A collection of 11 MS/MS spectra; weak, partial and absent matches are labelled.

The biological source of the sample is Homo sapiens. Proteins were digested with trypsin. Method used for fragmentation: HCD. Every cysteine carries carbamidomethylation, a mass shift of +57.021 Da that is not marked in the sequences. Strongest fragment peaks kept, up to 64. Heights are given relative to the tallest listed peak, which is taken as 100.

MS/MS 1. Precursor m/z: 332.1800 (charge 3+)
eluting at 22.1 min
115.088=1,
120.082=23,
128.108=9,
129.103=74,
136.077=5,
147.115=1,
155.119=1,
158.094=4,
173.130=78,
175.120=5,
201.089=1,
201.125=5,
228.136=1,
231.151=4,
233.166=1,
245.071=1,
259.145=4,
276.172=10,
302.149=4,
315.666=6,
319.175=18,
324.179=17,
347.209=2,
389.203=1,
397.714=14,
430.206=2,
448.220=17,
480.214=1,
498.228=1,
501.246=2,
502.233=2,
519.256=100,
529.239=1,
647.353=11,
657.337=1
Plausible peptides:
1) SIFKAESGR (90%)
Fragment assignments:
mz,ion
519.256,y5
173.130,a2
120.082,F immonium
319.175,y3
324.179,y6(2+)
448.220,y4
397.714,y7(2+)
647.353,y6
276.172,int FK
315.666,y6-NH3(2+)
201.125,b2
175.120,y1
158.094,y1-NH3
302.149,y3-NH3
502.233,y5-NH3
347.209,int FKA
501.246,y5-H2O
430.206,y4-H2O
201.089,int AE
389.203,y7-NH3(2+)

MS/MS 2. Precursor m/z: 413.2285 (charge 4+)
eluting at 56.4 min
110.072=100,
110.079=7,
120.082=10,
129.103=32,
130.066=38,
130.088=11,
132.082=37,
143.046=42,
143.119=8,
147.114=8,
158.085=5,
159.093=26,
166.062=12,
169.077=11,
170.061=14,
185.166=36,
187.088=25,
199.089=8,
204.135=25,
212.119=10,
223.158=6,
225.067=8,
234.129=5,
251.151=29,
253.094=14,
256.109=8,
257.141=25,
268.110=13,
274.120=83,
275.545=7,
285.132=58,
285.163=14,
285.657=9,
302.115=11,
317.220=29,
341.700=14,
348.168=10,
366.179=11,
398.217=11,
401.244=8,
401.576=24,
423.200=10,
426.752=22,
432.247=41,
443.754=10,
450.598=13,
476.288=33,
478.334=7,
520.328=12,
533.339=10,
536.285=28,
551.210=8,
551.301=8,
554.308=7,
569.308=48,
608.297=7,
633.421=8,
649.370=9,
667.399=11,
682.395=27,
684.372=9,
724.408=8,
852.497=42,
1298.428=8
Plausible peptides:
1) DWFHLVGLLHDLGK (98%)
Fragment assignments:
mz,ion
110.072,H immonium
274.120,a2
569.308,y5
852.497,y8
432.247,y4
476.288,y9(2+)
129.103,y1-H2O
317.220,y3
251.151,int HL
682.395,y6
159.093,W immonium
204.135,y2
426.752,y8(2+)
341.700,y6(2+)
253.094,int HD
130.088,y1-NH3
366.179,int LHD
302.115,b2
423.200,int HDLG
120.082,F immonium
401.244,y11(3+)
147.114,y1
551.301,y5-H2O
223.158,int HL-CO

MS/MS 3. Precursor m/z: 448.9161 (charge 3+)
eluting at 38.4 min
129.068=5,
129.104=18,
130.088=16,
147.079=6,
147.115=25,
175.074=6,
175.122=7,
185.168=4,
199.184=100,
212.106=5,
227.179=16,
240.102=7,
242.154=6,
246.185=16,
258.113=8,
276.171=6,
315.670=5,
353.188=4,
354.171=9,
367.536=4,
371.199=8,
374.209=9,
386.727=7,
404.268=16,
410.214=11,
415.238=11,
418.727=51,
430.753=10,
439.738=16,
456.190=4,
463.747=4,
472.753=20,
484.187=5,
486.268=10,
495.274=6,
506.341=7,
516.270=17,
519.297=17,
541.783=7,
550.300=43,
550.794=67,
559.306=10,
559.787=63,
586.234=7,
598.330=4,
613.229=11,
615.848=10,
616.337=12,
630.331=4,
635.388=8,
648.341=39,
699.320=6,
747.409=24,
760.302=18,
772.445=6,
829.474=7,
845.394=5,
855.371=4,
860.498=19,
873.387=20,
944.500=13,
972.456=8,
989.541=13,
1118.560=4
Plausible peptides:
1) LLQ[Deamidated]ELVEDKTR (50%)
2) LLQELVEDKTR as its M+1 isotope (45%)
Deamidation and a 13C precursor both add about 1 Da.
Fragment assignments, assuming the first:
mz,ion
199.184,a2
550.794,y9-H2O(2+)
648.341,y5
747.409,y6
860.498,y7
519.297,y4
227.179,b2
404.268,y3
989.541,y8
616.337,y10(2+)
486.268,y8-H2O(2+)
430.753,y7(2+)
374.209,y6(2+)
175.122,y1
495.274,y8(2+)
276.171,y2
315.670,y5-H2O(2+)
630.331,y5-H2O

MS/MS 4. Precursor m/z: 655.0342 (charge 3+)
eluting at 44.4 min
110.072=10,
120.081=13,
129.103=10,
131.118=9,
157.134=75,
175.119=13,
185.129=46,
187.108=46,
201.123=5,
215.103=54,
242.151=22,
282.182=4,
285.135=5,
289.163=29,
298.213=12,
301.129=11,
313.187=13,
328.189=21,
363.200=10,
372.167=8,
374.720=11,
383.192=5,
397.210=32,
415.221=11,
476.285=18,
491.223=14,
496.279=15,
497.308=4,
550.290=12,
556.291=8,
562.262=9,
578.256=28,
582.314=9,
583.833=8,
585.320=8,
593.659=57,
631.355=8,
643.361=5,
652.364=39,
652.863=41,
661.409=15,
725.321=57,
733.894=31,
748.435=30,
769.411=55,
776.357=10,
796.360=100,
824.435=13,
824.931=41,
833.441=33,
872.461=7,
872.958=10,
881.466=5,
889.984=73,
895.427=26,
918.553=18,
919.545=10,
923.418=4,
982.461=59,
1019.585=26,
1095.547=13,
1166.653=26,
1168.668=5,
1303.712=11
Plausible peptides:
1) AILQAYHFTGLSGKLTSR (99%)
Fragment assignments:
mz,ion
157.134,a2
889.984,y16(2+)
593.659,y16(3+)
769.411,y14(2+)
185.129,b2
824.931,y15-NH3(2+)
652.863,y12(2+) iso1
652.364,y12(2+)
833.441,y15(2+)
733.894,y13(2+)
748.435,y7
1166.653,y11
1019.585,y10
242.151,int LQ
476.285,y4
661.409,y6
313.187,int LQA
120.081,F immonium
175.119,y1
824.435,y15-H2O(2+)
298.213,b3
1303.712,y12
374.720,y7(2+)
301.129,int YH
363.200,y3
110.072,H immonium
583.833,y11(2+)
372.167,int AYH
631.355,y17(3+)
643.361,y12-H2O(2+)
201.123,int LS
881.466,y16-NH3(2+)
285.135,int HF
497.308,b5

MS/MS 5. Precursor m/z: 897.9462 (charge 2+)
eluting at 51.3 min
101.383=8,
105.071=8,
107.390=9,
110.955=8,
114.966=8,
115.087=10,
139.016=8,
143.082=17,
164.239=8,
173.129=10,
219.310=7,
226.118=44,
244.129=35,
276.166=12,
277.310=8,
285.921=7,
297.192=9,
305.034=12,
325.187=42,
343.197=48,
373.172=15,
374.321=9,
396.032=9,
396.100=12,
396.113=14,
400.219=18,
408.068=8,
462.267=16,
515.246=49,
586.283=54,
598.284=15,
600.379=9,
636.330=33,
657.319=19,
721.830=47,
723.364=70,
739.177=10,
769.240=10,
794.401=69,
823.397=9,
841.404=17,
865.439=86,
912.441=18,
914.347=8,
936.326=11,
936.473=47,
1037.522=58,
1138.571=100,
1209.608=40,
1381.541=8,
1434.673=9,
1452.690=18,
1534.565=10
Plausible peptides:
1) [Carbamyl]-VTVGDAATTAAASSSSVTR (99%)
Fragment assignments:
mz,ion
1138.571,y12
865.439,y9
723.364,y7
794.401,y8
1037.522,y11
586.283,b6
515.246,b5
343.197,b3
936.473,y10
226.118,b2-H2O
325.187,b3-H2O
1209.608,y13
244.129,b2
636.330,y6
657.319,b7
1452.690,y16
400.219,b4
912.441,b10-H2O
143.082,b1
841.404,b9-H2O
462.267,y4
373.172,int TVGD
276.166,y2
115.087,a1
1434.673,y16-H2O

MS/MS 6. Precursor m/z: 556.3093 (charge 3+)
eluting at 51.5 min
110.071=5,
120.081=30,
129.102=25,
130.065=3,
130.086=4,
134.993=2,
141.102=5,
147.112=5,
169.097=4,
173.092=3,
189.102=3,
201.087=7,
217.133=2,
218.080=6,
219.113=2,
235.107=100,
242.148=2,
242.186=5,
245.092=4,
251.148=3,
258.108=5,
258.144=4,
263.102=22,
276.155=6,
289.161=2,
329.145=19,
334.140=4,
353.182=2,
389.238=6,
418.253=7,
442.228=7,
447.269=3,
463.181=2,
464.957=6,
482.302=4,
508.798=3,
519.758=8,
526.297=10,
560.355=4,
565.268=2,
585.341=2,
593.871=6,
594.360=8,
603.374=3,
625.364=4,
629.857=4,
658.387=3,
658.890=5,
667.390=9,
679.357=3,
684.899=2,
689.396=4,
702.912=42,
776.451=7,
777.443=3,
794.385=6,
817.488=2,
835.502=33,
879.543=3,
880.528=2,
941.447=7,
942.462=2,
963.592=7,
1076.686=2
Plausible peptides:
1) N[Deamidated]FAEQLKPLVHLEK (99%)
Fragment assignments:
mz,ion
235.107,a2
702.912,y12(2+)
835.502,y7
120.081,F immonium
129.102,y1-H2O
263.102,b2
329.145,int AEQ
526.297,y4
667.390,y11(2+)
594.360,y10-NH3(2+)
201.087,int AE
418.253,y7(2+)
963.592,y8
776.451,y13(2+)
442.228,int AEQL
276.155,y2
593.871,y10-H2O(2+)
389.238,y3
147.112,y1
110.071,H immonium
258.108,int EQ
242.186,int LK
658.890,y11-H2O(2+) iso1
334.140,b3
689.396,int PLVHLE
625.364,y5
258.144,y2-H2O
560.355,int PLVHL
245.092,b2-H2O
130.086,y1-NH3
482.302,y8(2+)
173.092,int AE-CO
658.387,y11-H2O(2+)
447.269,int PLVH
251.148,int HL
1076.686,y9
817.488,y7-H2O
242.148,int QL
219.113,int FA
463.181,b4

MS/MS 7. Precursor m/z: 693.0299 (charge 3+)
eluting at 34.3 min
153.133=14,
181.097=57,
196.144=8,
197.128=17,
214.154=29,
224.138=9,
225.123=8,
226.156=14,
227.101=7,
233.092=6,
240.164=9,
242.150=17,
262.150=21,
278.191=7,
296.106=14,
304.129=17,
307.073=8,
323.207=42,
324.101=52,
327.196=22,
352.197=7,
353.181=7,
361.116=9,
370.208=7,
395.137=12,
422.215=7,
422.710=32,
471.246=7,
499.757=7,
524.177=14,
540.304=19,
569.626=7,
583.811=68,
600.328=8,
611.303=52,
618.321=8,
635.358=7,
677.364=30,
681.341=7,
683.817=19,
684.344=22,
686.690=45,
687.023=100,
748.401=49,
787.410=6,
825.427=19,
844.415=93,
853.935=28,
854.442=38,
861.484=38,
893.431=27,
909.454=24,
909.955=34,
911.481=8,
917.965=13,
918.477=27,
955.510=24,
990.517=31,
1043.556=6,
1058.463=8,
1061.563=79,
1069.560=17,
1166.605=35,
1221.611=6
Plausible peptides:
1) QLQGPEKEPPKPEQVESR as its M+1 isotope (90%)
Fragment assignments:
mz,ion
687.023,precursor-NH3(3+)
844.415,y7
583.811,y10(2+)
686.690,precursor-H2O(3+)
323.207,int PPK
854.442,y15(2+) iso1
1166.605,y10
909.955,y16-NH3(2+) iso1
422.710,y7(2+)
677.364,int PPKPEQ
214.154,a2
853.935,y15(2+)
893.431,b8-NH3
909.454,y16-NH3(2+)
262.150,y2
825.427,y14(2+)
242.150,b2
1069.560,y9
226.156,int PK
917.965,y16(2+)
224.138,b2-H2O
618.321,y5
225.123,b2-NH3
370.208,b3
569.626,y15(3+)
227.101,int PE
352.197,b3-H2O
353.181,b3-NH3

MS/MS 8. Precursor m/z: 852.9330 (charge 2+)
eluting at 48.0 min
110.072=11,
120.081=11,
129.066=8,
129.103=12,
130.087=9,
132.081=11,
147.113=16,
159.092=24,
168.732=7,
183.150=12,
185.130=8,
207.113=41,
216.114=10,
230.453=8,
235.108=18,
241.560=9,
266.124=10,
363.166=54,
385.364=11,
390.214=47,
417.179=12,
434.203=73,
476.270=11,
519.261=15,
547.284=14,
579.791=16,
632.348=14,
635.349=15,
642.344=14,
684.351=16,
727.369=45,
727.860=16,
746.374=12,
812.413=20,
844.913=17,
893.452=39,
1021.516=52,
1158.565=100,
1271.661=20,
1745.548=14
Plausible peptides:
1) SFQAIHQFNLEGWK (99%)
Fragment assignments:
mz,ion
1158.565,y9
434.203,b4
363.166,b3
1021.516,y8
390.214,y3
727.369,y12-NH3(2+)
207.113,a2
893.452,y7
159.092,W immonium
812.413,b7
1271.661,y10
235.108,b2
147.113,y1
684.351,b6
579.791,y9(2+)
519.261,y4
547.284,b5
632.348,y5
129.103,y1-H2O
417.179,b4-NH3
746.374,y6
120.081,F immonium
110.072,H immonium
266.124,int HQ
130.087,y1-NH3
185.130,int AI

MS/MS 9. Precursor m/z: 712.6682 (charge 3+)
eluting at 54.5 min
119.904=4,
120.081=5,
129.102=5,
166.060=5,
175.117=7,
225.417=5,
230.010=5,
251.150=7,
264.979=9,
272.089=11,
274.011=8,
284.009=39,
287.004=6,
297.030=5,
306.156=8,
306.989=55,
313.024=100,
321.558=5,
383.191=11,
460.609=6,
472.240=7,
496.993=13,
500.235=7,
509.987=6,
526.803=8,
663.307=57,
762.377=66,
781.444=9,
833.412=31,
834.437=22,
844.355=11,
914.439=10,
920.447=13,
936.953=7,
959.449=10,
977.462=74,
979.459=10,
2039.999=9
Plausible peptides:
1) SSDPLGDTASNLGSAVDELMR as its M+1 isotope (90%)
Fragment assignments:
mz,ion
977.462,y9
762.377,y6
663.307,y5
833.412,y7
920.447,y8
383.191,int DPLG
272.089,b3-H2O
844.355,b9
914.439,y18-H2O(2+)
959.449,y9-H2O
306.156,y2
175.117,y1
500.235,b5

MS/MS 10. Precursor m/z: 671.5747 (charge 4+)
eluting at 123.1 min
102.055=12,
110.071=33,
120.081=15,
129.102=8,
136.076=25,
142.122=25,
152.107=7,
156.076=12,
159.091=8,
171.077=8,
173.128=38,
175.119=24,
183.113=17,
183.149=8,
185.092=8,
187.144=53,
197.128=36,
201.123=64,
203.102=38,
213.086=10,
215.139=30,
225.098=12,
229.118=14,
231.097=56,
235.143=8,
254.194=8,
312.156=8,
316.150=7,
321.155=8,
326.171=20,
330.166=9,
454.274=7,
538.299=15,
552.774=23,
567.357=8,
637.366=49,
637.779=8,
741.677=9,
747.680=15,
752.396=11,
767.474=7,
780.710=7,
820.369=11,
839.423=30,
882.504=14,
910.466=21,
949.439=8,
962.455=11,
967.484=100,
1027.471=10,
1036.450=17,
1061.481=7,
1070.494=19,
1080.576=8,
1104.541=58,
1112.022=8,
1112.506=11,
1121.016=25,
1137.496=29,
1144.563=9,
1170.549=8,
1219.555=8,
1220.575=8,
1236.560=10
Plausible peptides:
1) ITEVTSEGFRGTWDHGASDVSLYR (99%)
Fragment assignments:
mz,ion
967.484,y9
201.123,int VT
1104.541,y10
231.097,int TE
187.144,a2
637.366,y5
173.128,int VT-CO
203.102,int TE-CO
197.128,b2-H2O
110.071,H immonium
839.423,y7
215.139,b2
1121.016,y20(2+)
136.076,Y immonium
175.119,y1
552.774,y10(2+)
910.466,y8
326.171,b3-H2O
1070.494,y19(2+)
183.113,int VT-H2O
747.680,y20(3+)
538.299,y4
120.081,F immonium
229.118,int EV
102.055,E immonium
962.455,y17(2+)
1112.506,y20-NH3(2+)
752.396,y6
213.086,int TE-H2O
330.166,int TEV
312.156,int TEV-H2O
1112.022,y20-H2O(2+)
159.091,W immonium
321.155,y2-NH3
1170.549,y21(2+)
780.710,y21(3+)
1061.481,y19-H2O(2+)

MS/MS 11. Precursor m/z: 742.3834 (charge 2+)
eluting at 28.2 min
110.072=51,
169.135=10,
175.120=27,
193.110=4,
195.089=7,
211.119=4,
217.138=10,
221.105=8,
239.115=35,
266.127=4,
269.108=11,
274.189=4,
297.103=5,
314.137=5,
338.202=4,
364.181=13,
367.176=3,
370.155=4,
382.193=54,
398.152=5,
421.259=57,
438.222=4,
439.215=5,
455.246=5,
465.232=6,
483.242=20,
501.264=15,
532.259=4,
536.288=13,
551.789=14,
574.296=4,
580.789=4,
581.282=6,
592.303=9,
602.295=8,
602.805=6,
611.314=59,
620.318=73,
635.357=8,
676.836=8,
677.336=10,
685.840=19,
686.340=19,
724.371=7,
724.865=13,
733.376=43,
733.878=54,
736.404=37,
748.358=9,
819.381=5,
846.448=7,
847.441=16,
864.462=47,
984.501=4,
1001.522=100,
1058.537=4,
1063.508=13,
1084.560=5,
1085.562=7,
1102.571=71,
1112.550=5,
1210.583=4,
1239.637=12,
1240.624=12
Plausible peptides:
1) LMHTHQTVDFVR (99%)
Fragment assignments:
mz,ion
1001.522,y8
620.318,y10(2+)
1102.571,y9
611.314,y10-H2O(2+)
421.259,y3
382.193,b3
733.878,precursor-H2O(2+) iso1
110.072,H immonium
864.462,y7
733.376,precursor-H2O(2+)
736.404,y6
239.115,int HT
175.120,y1
483.242,b4
686.340,y11(2+) iso1
685.840,y11(2+)
847.441,y7-NH3
501.264,y8(2+)
551.789,y9(2+)
1063.508,b9
364.181,b3-H2O
536.288,y4
1239.637,y10
269.108,int MH
217.138,a2
677.336,y11-H2O(2+) iso1
748.358,b6
635.357,y5
676.836,y11-H2O(2+)
602.295,b5-H2O
221.105,int HT-H2O
1085.562,y9-H2O iso1
846.448,y7-H2O
465.232,b4-H2O
455.246,a4
1084.560,y9-H2O
1210.583,b10
274.189,y2
984.501,y8-NH3
532.259,b9(2+)
211.119,int HT-CO
370.155,int MHT
266.127,int HQ
367.176,int THQ